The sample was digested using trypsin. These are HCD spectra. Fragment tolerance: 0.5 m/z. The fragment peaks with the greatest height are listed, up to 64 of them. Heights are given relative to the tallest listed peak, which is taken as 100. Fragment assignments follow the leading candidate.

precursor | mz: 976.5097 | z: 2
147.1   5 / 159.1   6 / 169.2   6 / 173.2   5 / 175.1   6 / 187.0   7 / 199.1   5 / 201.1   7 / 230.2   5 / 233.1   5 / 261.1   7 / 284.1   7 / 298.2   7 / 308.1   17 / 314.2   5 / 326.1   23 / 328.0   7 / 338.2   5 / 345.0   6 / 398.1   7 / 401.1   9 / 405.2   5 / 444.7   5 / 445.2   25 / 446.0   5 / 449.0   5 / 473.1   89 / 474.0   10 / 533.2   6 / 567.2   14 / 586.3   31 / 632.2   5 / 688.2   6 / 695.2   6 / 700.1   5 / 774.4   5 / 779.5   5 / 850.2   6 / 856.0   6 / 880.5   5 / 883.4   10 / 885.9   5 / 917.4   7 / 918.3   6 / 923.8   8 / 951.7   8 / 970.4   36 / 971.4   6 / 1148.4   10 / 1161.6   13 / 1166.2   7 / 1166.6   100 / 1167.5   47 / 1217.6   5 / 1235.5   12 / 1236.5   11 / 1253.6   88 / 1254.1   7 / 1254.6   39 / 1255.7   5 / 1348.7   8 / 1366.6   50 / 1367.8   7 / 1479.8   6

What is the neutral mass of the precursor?
That works out to 1951.005 Da: (m/z − 1.00728) × 2.

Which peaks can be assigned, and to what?
y(1) +R = 175.1, y(2) +Y = 338.2, y(5) +AGT = 567.2, y(6) +Q = 695.2, y(9) +SST = 970.4, y(11) +PV = 1166.6, y(12) +S = 1253.6, y(13) +L = 1366.6, y(14) +L = 1479.8, b(3) +[-17.0265]-QTI = 326.1, b(4) +F = 473.1, b(5) +L = 586.3, y(11)-H2O = 1148.4, y(12)-H2O = 1235.5, y(13)-H2O = 1348.7, b(3)-H2O = 308.1, a(3) = 298.2, a(4) = 445.2, y(8) or b(8) = 883.4, b(4) 13C = 474.0, y(9) 13C = 971.4, y(11) 13C = 1167.5

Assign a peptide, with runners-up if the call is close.
[-17.0265]-QTIFLLSPVSSTQAGTYR, very high

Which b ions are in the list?
b3, b4 and b5.